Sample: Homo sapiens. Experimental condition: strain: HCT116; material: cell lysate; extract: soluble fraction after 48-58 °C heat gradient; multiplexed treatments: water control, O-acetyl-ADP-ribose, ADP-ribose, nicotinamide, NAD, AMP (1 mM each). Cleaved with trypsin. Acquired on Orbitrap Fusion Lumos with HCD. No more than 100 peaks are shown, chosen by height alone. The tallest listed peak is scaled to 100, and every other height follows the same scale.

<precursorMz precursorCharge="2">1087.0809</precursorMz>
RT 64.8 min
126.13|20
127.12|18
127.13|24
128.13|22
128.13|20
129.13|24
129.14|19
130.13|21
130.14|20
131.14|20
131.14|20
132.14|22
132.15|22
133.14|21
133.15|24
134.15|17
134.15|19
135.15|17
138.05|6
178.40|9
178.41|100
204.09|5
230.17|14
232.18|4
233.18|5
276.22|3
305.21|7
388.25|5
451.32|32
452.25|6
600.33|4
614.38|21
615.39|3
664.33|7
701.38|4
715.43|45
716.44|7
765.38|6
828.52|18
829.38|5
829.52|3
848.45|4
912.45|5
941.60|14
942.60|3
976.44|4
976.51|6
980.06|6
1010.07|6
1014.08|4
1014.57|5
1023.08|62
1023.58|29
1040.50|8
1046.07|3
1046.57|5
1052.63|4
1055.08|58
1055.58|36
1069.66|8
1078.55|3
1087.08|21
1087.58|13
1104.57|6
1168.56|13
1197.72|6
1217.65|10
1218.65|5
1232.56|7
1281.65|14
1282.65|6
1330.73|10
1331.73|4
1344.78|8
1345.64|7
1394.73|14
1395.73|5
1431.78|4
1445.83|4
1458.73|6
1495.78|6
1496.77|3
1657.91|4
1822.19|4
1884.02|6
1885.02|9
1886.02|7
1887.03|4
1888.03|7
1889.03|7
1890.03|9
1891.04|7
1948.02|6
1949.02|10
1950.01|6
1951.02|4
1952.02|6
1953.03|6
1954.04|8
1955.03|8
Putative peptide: [TMTpro]-M[Oxidation]M[Oxidation]ETFQQLITYK[TMTpro] (very strong)
Elemental formula: C85[13C]14H159N17[15N]4O28S2
Precursor error: +0.8 ppm
Protein: Ubiquitin-protein ligase E3A (UBE3A, Q05086)
Location: 339-350
Observed mass: 2172.147 Da
Order not shown by the fragments: M2-E3
Peak assignments: 451.32 = y1; 614.38 = y2; 715.43 = y3; 828.52 = y4; 941.60 = y5; 1069.66 = y6; 1197.72 = y7; 1344.78 = y8; 1445.83 = y9; 452.25 = b1; 829.38 = b4; 976.44 = b5; 1232.56 = b7; 1345.64 = b8; 1458.73 = b9; 1052.63 = y6-NH3; 1657.91 = y11-CH4SO; 664.33 = b3-CH4SO; 765.38 = b4-CH4SO; 912.45 = b5-CH4SO; 1040.50 = b6-CH4SO; 1168.56 = b7-CH4SO; 1281.65 = b8-CH4SO; 1394.73 = b9-CH4SO; 1495.78 = b10-CH4SO; 1055.08 = parent-CH4SO(2+); 1087.08 = parent(2+); 305.21 = tag ion; 126.13 = tag reporter; 127.12 = tag reporter; 127.13 = tag reporter; 128.13 = tag reporter; 128.13 = tag reporter; 129.13 = tag reporter; 129.14 = tag reporter; 130.13 = tag reporter; 130.14 = tag reporter; 131.14 = tag reporter; 131.14 = tag reporter; 132.14 = tag reporter; 132.15 = tag reporter; 133.14 = tag reporter; 133.15 = tag reporter; 134.15 = tag reporter; 134.15 = tag reporter; 135.15 = tag reporter; 615.39 = y2 M+1; 716.44 = y3 M+1; 829.52 = y4 M+1; 942.60 = y5 M+1; 1055.58 = parent-CH4SO(2+) M+1; 1087.58 = parent(2+) M+1; 1282.65 = b8-CH4SO M+1; 1395.73 = b9-CH4SO M+1; 1496.77 = b10-CH4SO M+1